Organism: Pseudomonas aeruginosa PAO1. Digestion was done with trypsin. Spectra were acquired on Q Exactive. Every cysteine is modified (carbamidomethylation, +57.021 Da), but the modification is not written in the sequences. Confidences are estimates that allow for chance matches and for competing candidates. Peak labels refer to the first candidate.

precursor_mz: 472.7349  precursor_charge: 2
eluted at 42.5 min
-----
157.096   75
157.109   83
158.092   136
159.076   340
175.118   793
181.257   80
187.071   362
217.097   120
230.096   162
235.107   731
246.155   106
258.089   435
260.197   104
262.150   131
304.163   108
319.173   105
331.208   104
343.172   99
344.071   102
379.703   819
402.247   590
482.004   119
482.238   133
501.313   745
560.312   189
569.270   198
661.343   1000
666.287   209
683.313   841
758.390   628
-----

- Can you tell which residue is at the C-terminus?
  Arginine, i.e. R.

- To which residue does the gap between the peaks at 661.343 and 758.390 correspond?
  That is a gap of 97.047, so it matches proline (P) (residue mass 97.053).

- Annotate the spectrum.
  y1 +R	175.118
y3 +VG	331.208
y4 +A	402.247
y5 +V	501.313
y6 +C	661.343
y7 +P	758.390
y7 2+	379.703
b2 +GE	187.071
y1-H2O	157.109
y1-NH3	158.092
a2	159.076
internal-VG	157.096
internal-PC-CO	230.096
internal-PC	258.089

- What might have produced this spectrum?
  1) GEPCVAVGR, probability 99%
Likely interfering peptide: DFNSYGSR, charge 2, m/z 473.21; its peaks: y2 262.150, y3 319.173, y4 482.238, y5 569.270, y6 683.313